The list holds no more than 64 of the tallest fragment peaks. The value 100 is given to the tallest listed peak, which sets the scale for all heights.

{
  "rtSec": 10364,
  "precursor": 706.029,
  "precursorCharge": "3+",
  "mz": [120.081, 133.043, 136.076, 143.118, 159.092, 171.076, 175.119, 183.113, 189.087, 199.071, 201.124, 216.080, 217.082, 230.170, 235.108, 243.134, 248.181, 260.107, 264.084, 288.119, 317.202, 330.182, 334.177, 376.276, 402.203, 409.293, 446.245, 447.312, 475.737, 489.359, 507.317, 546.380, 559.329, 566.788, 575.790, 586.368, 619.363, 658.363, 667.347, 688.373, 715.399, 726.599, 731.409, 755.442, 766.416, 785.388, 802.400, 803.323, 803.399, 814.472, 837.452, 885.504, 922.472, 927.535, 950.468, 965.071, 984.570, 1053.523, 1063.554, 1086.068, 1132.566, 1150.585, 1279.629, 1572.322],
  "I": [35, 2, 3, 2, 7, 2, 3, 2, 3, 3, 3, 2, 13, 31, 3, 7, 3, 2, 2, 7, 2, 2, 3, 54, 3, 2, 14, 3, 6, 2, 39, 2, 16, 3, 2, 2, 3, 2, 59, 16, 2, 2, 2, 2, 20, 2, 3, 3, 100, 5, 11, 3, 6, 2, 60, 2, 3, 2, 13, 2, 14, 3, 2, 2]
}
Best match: [+229.1629]-SELEDFLSEAVC[+57.0215]MK[+229.1629], probability 99%
Monoisotopic mass: 2115.0634 Da | Matched intensity: 85% | Cleavages seen: 13 of 13 | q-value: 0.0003 | From protein: Tyrosine-protein kinase receptor UFO (AXL, P30530) | Organism: Homo sapiens | Observed mass: 2115.065 Da
Peak labels: [(376.276, "y1"), (507.317, "y2"), (667.347, "y3"), (334.177, "y3++"), (766.416, "y4"), (837.452, "y5"), (1053.523, "y7"), (317.202, "b1"), (446.245, "b2"), (559.329, "b3"), (688.373, "b4"), (803.399, "b5"), (950.468, "b6"), (1063.554, "b7"), (1150.585, "b8"), (1279.629, "b9"), (785.388, "b5-H2O"), (1132.566, "b8-H2O"), (922.472, "a6"), (183.113, "internal LS-H2O"), (189.087, "internal SE-CO"), (199.071, "internal SE-H2O"), (201.124, "internal LS"), (217.082, "internal SE"), (243.134, "internal EL"), (260.107, "internal VC[+57.0215]"), (288.119, "internal SEA"), (120.081, "imm(F)"), (133.043, "imm(C(cam))"), (230.170, "intact tag")]

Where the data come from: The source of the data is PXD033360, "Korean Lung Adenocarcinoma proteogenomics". The sample was taken from Homo sapiens. Sample details: material: lung tissue; clinical group: never-smoker lung adenocarcinoma without EGFR or ALK alteration; extract: tryptic peptides, high-pH reversed-phase fraction, global proteome; fraction: 10. Digestion was done with trypsin. Run on Q Exactive, fragmented with HCD.